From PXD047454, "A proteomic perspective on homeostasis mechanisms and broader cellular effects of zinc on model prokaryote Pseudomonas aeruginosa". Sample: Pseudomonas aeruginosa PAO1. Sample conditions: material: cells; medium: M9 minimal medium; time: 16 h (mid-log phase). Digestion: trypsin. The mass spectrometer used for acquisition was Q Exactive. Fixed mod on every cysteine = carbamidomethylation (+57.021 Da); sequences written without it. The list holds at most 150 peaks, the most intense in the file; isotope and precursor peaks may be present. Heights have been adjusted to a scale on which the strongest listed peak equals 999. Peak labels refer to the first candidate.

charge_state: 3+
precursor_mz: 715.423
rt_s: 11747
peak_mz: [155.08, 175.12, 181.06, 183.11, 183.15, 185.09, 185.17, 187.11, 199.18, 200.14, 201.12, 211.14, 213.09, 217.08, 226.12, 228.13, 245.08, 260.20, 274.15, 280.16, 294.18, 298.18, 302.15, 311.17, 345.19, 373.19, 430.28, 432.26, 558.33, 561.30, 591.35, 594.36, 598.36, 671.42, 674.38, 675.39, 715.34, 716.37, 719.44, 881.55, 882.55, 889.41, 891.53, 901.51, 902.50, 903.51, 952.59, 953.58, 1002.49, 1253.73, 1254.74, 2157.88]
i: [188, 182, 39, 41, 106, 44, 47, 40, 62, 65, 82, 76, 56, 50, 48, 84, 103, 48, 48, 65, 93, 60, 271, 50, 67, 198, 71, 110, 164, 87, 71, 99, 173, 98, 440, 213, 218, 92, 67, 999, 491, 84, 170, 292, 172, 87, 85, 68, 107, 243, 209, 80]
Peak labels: [(175.12, "y1"), (430.28, "y4"), (558.33, "y5"), (671.42, "y6"), (881.55, "y8"), (952.59, "y9"), (1253.73, "y12"), (594.36, "b6"), (891.53, "b9"), (155.08, "b2-H2O"), (674.38, "b7-NH3"), (183.11, "internal SL-H2O"), (183.15, "internal LP-CO"), (185.09, "internal PS"), (200.14, "internal AK"), (201.12, "internal SL"), (211.14, "internal LP"), (280.16, "internal PSL-H2O"), (294.18, "internal PPV"), (298.18, "internal PSL"), (302.15, "internal PGF"), (373.19, "internal PGFA"), (591.35, "internal PPVPSL"), (675.39, "b7-NH3 isotope"), (882.55, "y8 isotope"), (953.58, "y9 isotope"), (1254.74, "y12 isotope")]
ID: TAKPPVPSLPGFAPLIQALAR
Confidence: 90%
Bonds covered: 8 of 20; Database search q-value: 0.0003; Neutral mass: 2143.247 Da
Further peaks fit a co-eluting peptide: DESGFKGPALLQNILESGLR, 3+, precursor 715.38. Ions: b2 245.08, y4 432.26, y5 561.30, y8 901.51, b10 1002.49